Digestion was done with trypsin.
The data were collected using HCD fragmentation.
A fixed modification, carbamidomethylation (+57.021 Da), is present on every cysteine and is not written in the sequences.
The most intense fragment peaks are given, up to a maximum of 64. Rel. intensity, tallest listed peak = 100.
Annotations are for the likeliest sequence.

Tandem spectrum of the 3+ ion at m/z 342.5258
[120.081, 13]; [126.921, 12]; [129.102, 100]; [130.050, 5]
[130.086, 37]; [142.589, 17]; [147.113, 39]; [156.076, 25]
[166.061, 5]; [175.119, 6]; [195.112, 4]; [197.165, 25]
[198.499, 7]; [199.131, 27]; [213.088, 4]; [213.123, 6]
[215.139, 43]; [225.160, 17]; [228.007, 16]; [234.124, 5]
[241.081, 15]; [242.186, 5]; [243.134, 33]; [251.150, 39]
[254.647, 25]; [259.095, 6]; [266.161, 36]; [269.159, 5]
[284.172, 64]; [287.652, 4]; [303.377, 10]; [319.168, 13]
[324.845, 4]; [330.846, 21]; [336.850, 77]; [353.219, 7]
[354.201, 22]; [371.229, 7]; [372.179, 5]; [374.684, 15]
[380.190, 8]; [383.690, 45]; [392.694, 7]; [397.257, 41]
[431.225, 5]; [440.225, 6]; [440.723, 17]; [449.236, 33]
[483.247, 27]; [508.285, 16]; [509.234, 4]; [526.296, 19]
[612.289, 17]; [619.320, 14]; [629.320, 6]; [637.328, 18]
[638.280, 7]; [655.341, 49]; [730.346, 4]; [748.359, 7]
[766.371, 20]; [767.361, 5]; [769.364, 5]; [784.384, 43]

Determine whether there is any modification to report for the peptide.
No, there is none to report.

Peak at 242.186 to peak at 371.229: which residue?
Gap of 129.043 observed, consistent with residue mass 129.043 for glutamate (E).

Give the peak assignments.
y1-18 129.102, y1-17 130.086, y2^2 142.589, y1 147.113, y3^2 199.131, internal-LE-28 215.139, b2-17 225.160, internal-EE-18 241.081, b2 242.186, internal-LE 243.134, internal-LH 251.150, y4-18^2 254.647, internal-EE 259.095, y2-18 266.161, y2 284.172, y5-18^2 319.168, parent-17^3 336.850, b3-18 353.219, b3-17 354.201, b3 371.229, internal-LEE 372.179, internal-ELH 380.190, y6-18^2 383.690, y6^2 392.694, y3 397.257, b7-18^2 431.225, y7-17^2 440.723, y7^2 449.236, b4-17 483.247, y4-18 508.285, internal-EELH 509.234, y4 526.296, b5-17 612.289, b5 629.320, y5-18 637.328, y5 655.341, y6-18 766.371, y6-17 767.361, y6 784.384

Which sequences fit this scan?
{"KLEEELHK": "confident"}

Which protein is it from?
Exonuclease 3'-5' domain-containing protein 1 (Exd1, A0A2B4SZG9), residues 304 to 311.